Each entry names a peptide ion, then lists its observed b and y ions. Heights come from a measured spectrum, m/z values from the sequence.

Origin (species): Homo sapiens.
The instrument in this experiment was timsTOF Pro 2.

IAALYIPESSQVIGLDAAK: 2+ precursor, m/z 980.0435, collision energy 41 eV
{218.150, 165} = y2; {256.166, 115} = b3
{369.250, 326} = b4; {517.298, 199} = y5
{532.313, 625} = b5; {574.320, 266} = y6
{645.397, 999} = b6; {687.404, 137} = y7
{786.472, 134} = y8; {871.492, 81} = b8
{914.531, 141} = y9; {1001.563, 120} = y10
{1088.595, 156} = y11; {1217.637, 151} = y12
{1272.683, 24} = b12; {1314.690, 160} = y13
{1385.767, 105} = b13; {1427.774, 117} = y14
{1590.837, 65} = y15

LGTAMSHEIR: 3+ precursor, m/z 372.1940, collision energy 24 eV
{277.656, 396} = y4++; {288.203, 192} = y2
{321.172, 367} = y5++; {386.692, 730} = y6++
{417.246, 767} = y3; {422.211, 339} = y7++
{472.735, 453} = y8++; {501.245, 534} = y9++
{554.305, 310} = y4; {641.337, 999} = y5
{772.377, 803} = y6; {843.414, 493} = y7

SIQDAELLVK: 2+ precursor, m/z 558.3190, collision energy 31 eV
{201.123, 150} = b2; {246.181, 73} = y2
{329.182, 98} = b3; {359.265, 110} = y3
{444.209, 96} = b4; {472.349, 60} = y4
{515.246, 104} = b5; {601.392, 212} = y5
{644.289, 15} = b6; {672.429, 70} = y6
{757.373, 72} = b7; {787.456, 655} = y7
{870.457, 49} = b8; {915.515, 999} = y8
{969.525, 118} = b9

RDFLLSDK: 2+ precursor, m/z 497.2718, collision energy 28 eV
{262.140, 234} = y2; {349.172, 747} = y3
{419.204, 441} = b3; {462.256, 396} = y4
{532.288, 999} = b4; {645.372, 981} = b5
{722.408, 495} = y6; {732.404, 108} = b6
{847.431, 243} = b7

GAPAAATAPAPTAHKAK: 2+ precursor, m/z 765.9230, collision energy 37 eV
{297.156, 811} = b4; {346.245, 606} = y3
{368.193, 467} = b5; {439.230, 385} = b6
{483.304, 491} = y4; {540.278, 901} = b7
{611.315, 598} = b8; {655.389, 246} = y6
{708.367, 197} = b9; {752.441, 475} = y7
{779.405, 90} = b10; {823.478, 188} = y8
{920.531, 999} = y9; {977.505, 279} = b12
{991.568, 500} = y10; {1048.542, 221} = b13
{1092.616, 557} = y11; {1163.653, 90} = y12
{1234.690, 393} = y13; {1305.727, 925} = y14
{1402.780, 90} = y15

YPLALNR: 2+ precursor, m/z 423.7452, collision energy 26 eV
{261.123, 373} = b2; {289.162, 284} = y2
{374.207, 96} = b3; {402.246, 181} = y3
{473.283, 986} = y4; {586.367, 999} = y5
{683.420, 639} = y6

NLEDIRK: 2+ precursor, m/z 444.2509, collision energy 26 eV
{303.214, 276} = y2; {416.298, 901} = y3
{472.204, 178} = b4; {531.325, 827} = y4
{585.288, 459} = b5; {660.367, 999} = y5
{741.389, 494} = b6; {773.452, 172} = y6

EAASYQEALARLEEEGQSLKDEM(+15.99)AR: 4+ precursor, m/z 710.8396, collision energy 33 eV
{272.124, 459} = b3; {483.240, 884} = y8++
{522.219, 689} = b5; {575.780, 999} = y10++
{637.261, 333} = y5; {640.301, 517} = y11++
{650.278, 115} = b6; {652.336, 528} = b12++
{704.822, 815} = y12++; {765.356, 827} = y6
{825.886, 586} = y14++; {878.440, 551} = y7
{965.472, 562} = y8; {1031.515, 368} = y18++
{1096.037, 723} = y19++; {1160.066, 574} = y20++

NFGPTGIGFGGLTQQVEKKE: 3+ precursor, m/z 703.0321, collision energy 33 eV
{262.119, 178} = b2; {276.155, 229} = y2
{319.140, 351} = b3; {404.250, 296} = y3
{517.241, 233} = b5; {533.293, 269} = y4
{574.262, 229} = b6; {580.320, 332} = y10++
{608.830, 237} = y11++; {632.361, 39} = y5
{682.364, 391} = y12++; {687.346, 39} = b7
{710.875, 276} = y13++; {744.367, 261} = b8
{760.420, 280} = y6; {767.417, 201} = y14++
{795.928, 999} = y15++; {846.452, 462} = y16++
{888.479, 122} = y7; {891.436, 83} = b9
{894.978, 715} = y17++; {916.471, 174} = b18++
{923.489, 944} = y18++; {948.457, 178} = b10
{980.518, 648} = b19++; {989.526, 174} = y8
{997.023, 170} = y19++; {1005.479, 186} = b11
{1102.610, 142} = y9; {1216.653, 284} = y11
{1533.827, 186} = y14; {1590.849, 130} = y15

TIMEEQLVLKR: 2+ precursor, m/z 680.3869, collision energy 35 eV
{215.139, 310} = b2; {416.298, 999} = y3
{475.222, 190} = b4; {515.366, 248} = y4
{604.265, 102} = b5; {628.450, 376} = y5
{732.323, 110} = b6; {756.509, 345} = y6
{845.407, 44} = b7; {885.552, 477} = y7
{944.476, 199} = b8; {1014.594, 279} = y8
{1057.560, 345} = b9; {1145.635, 225} = y9

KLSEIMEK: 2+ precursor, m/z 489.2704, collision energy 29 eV
{276.155, 93} = y2; {329.218, 138} = b3
{407.196, 133} = y3; {458.261, 131} = b4
{520.280, 108} = y4; {571.345, 180} = b5
{649.323, 215} = y5; {702.385, 219} = b6
{736.355, 999} = y6; {831.428, 239} = b7
{849.439, 844} = y7

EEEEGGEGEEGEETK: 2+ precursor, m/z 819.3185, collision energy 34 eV
{248.160, 523} = y2; {259.092, 953} = b2
{377.203, 720} = y3; {388.135, 953} = b3
{517.178, 732} = b4; {563.267, 302} = y5
{574.199, 581} = b5; {631.221, 627} = b6
{692.310, 999} = y6; {760.263, 651} = b7
{821.352, 325} = y7; {878.374, 558} = y8
{946.327, 697} = b9; {1007.416, 302} = y9
{1064.438, 256} = y10; {1075.370, 465} = b10
{1121.459, 604} = y11; {1250.502, 476} = y12
{1261.434, 453} = b12; {1379.544, 116} = y13
{1390.476, 337} = b13; {1491.524, 279} = b14

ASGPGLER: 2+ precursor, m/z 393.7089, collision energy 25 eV
{304.162, 86} = y2; {417.246, 155} = y3
{474.267, 788} = y4; {483.256, 27} = b6
{571.320, 595} = y5; {612.299, 51} = b7
{628.341, 999} = y6; {715.373, 460} = y7

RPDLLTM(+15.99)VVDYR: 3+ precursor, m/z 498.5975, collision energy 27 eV
{338.182, 701} = y2; {348.706, 234} = b6++
{369.188, 340} = b3; {450.218, 369} = y7++
{453.209, 330} = y3; {482.272, 521} = b4
{552.278, 815} = y4; {595.356, 290} = b5
{651.346, 999} = y5; {696.404, 220} = b6
{798.381, 315} = y6; {843.439, 251} = b7
{899.429, 528} = y7; {942.508, 170} = b8